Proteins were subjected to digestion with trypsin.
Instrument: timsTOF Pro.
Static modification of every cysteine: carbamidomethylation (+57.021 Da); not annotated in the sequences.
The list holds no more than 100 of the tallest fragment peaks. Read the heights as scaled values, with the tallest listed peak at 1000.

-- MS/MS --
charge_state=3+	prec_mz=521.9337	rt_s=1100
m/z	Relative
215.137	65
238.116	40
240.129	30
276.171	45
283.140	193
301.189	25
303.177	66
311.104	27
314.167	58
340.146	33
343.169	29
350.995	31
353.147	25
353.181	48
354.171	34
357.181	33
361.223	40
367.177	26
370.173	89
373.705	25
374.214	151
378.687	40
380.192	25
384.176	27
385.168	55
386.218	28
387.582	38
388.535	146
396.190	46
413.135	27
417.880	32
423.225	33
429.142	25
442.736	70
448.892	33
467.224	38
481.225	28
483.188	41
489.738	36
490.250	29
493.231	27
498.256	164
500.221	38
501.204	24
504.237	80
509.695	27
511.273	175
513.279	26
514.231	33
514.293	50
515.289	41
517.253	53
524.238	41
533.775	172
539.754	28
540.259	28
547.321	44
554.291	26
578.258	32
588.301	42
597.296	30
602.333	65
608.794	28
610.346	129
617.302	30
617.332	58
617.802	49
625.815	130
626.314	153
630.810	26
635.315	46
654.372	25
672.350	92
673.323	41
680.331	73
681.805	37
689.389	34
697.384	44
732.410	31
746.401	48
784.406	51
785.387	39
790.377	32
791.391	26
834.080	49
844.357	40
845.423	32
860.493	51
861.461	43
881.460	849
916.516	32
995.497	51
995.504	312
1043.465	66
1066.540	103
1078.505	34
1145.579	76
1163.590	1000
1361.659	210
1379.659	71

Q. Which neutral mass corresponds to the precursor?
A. The neutral mass is 1562.779 Da, from (m/z − 1.00728) × 3.

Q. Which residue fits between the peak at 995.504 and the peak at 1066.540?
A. Taking the difference yields 71.036, in agreement with alanine (A), residue mass 71.037.

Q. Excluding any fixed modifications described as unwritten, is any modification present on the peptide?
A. No.

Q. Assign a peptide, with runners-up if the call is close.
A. ALESPANPSSVHAAGR
Estimated confidence: almost certain

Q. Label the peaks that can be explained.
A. 283.140 [internal PAN], 303.177 [y3], 314.167 [b3], 370.173 [internal SPAN], 374.214 [y4], 380.192 [internal PANP], 467.224 [internal PANPS], 489.738 [y10-NH3++], 498.256 [b5], 511.273 [y5], 533.775 [y11++], 610.346 [y6], 617.302 [y13-NH3++], 625.815 [y13++], 626.314 [y13++ isotope], 784.406 [y8], 881.460 [y9], 995.504 [y10], 1066.540 [y11], 1145.579 [y12-H2O], 1163.590 [y12], 1361.659 [y14-H2O], 1379.659 [y14]